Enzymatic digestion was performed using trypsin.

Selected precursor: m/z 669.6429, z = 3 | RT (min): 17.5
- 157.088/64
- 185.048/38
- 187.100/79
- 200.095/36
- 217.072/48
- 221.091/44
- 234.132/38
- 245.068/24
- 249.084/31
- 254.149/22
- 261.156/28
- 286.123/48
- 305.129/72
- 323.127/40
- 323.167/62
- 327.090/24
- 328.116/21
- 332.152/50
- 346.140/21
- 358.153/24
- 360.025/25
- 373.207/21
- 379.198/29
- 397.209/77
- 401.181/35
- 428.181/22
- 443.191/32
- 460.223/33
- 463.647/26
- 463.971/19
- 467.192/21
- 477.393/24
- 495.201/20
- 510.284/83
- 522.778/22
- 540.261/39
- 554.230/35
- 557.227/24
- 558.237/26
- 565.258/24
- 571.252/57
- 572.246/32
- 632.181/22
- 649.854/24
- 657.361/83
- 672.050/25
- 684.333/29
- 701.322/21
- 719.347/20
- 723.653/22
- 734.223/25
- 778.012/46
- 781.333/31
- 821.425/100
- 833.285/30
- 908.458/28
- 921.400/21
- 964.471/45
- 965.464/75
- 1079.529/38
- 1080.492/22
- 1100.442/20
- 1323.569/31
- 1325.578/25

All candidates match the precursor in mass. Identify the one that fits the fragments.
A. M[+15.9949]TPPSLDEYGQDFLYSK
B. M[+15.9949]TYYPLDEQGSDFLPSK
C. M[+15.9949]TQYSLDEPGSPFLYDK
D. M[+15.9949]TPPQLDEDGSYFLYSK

D (M[+15.9949]TPPQLDEDGSYFLYSK). Match counts for b and y ions: 5 for A, 1 for B, 0 for C and 11 for D.

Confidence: confident
Peak assignments:
397.209  y3
510.284  y4
657.361  y5
964.471  y8
540.261  y9++
1323.569  y11
249.084  b2
346.140  b3
443.191  b4
571.252  b5
684.333  b6
1100.442  b10
379.198  y3-H2O
554.230  b5-NH3
221.091  a2
323.167  int(PPQ)